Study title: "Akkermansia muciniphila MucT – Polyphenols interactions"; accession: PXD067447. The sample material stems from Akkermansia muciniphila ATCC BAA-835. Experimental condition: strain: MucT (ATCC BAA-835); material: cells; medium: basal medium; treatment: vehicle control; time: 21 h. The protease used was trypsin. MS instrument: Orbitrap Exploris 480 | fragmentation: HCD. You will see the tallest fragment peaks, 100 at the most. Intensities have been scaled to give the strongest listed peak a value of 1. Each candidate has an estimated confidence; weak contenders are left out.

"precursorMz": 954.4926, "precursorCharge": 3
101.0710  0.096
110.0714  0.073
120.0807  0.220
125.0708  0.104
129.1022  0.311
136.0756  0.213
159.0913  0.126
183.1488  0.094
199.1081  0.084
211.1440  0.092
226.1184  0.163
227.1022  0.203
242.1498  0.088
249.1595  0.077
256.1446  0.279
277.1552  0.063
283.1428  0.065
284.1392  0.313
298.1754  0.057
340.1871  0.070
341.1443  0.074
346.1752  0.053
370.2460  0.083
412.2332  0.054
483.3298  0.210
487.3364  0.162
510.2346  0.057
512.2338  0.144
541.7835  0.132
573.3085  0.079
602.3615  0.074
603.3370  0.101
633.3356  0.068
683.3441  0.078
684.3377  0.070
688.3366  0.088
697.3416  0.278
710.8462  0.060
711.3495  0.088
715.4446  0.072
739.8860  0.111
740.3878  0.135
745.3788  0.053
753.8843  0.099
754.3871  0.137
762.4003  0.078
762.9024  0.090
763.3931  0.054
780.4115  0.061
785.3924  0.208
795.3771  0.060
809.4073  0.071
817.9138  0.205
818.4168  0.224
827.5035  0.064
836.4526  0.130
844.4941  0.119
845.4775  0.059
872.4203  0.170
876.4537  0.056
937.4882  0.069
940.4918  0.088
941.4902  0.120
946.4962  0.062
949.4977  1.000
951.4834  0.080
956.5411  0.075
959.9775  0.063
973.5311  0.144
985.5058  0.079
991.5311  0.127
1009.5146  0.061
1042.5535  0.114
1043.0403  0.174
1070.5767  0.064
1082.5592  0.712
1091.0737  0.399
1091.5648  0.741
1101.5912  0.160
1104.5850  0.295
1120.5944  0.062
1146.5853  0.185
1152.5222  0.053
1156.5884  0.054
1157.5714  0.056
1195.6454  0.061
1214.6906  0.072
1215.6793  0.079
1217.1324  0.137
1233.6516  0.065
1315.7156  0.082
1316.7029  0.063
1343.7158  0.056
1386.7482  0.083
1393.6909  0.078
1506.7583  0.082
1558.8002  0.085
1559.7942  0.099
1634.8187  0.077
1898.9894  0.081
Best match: IYSFPWKPTENGVFLPLSPDQAAQR
ID confidence: probable
PTMs: none | Molecular formula: C134H197N33O37 | Calculated monoisotopic mass: 2860.4548 Da | Cleavages seen: 10 of 24 | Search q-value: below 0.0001 | Observed mass: 2860.456 Da
Fragment assignments: 101.0710 [Imm-Q], 120.0807 [Imm-F], 136.0756 [Imm-Y], 159.0913 [Imm-W], 249.1595 [a2], 277.1552 [b2], 346.1752 [b3-H2O], 541.7835 [y10++], 573.3085 [y5], 688.3366 [y6], 710.8462 [b12++], 711.3495 [b12++ isotope], 785.3924 [y7], 872.4203 [y8], 985.5058 [y9], 1082.5592 [y10], 1120.5944 [b9], 1195.6454 [y11]